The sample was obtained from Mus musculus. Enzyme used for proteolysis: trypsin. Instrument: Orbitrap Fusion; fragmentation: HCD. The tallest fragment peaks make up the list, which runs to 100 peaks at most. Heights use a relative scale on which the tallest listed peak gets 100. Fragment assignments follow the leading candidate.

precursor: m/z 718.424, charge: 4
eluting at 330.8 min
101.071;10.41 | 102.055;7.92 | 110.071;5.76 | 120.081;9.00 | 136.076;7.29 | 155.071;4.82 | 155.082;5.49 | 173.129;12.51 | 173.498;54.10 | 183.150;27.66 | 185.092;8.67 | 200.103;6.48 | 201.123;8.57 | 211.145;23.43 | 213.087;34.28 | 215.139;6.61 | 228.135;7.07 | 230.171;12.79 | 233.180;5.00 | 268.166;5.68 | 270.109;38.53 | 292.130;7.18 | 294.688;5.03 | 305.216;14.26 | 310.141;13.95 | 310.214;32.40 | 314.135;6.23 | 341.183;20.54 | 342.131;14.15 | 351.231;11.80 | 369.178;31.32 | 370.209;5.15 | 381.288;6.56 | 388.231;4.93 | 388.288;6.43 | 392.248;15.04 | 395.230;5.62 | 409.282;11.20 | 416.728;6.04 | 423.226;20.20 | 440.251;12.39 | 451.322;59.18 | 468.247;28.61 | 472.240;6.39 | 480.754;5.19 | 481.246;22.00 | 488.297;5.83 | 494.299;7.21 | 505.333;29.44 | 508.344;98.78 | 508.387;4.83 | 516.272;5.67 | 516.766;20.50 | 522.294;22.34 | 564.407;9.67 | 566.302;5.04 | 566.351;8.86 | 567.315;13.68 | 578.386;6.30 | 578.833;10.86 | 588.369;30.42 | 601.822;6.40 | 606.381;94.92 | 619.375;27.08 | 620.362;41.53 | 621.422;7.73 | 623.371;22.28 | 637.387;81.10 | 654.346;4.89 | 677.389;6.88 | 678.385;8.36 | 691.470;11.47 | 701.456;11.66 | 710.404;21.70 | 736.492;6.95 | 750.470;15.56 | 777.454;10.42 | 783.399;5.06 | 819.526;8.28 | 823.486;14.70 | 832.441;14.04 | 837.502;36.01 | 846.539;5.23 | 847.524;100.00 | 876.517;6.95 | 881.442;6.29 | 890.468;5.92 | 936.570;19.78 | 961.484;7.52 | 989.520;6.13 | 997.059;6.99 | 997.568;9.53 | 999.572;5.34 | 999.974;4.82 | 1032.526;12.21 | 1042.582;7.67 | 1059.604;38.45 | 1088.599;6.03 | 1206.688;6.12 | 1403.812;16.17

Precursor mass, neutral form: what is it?
First m/z − 1.00728, then × 4: 2869.667 Da.

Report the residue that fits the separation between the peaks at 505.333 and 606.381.
Peak-to-peak difference 101.048; matches threonine (T), residue mass 101.048.

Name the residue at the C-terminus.
Lysine, i.e. K.

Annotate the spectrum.
451.322 is y1 | 508.344 is y2 | 637.387 is y3 | 750.470 is y4 | 837.502 is y5 | 936.570 is y6 | 1403.812 is y11 | 392.248 is b1 | 505.333 is b2 | 606.381 is b3 | 847.524 is b5 | 1059.604 is b7 | 619.375 is y3-H2O | 620.362 is y3-NH3 | 588.369 is b3-H2O | 701.456 is b4-H2O | 1042.582 is b7-NH3 | 578.386 is a3 | 819.526 is a5 | 155.082 is int. PG | 173.129 is int. SL-CO | 183.150 is int. PI-CO | 185.092 is int. PD-CO | 201.123 is int. SL | 211.145 is int. PI | 213.087 is int. PD | 215.139 is int. LT | 270.109 is int. PGD | 310.141 is int. PDP | 310.214 is int. PIV | 369.178 is int. VPGD | 409.282 is int. PIVV | 423.226 is int. PDPI | 440.251 is int. TIQP | 468.247 is int. PGDVV | 522.294 is int. PDPIV | 567.315 is int. PGDVVV | 101.071 is imm Q | 102.055 is imm E | 305.216 is intact tag

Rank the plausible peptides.
- [TMTpro]-SLTIQPDPIVVPGDVVVSLEGK[TMTpro] [99%]

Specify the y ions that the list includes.
y1, y2, y3, y4, y5, y6 and y11.

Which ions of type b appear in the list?
b1, b2, b3, b5 and b7.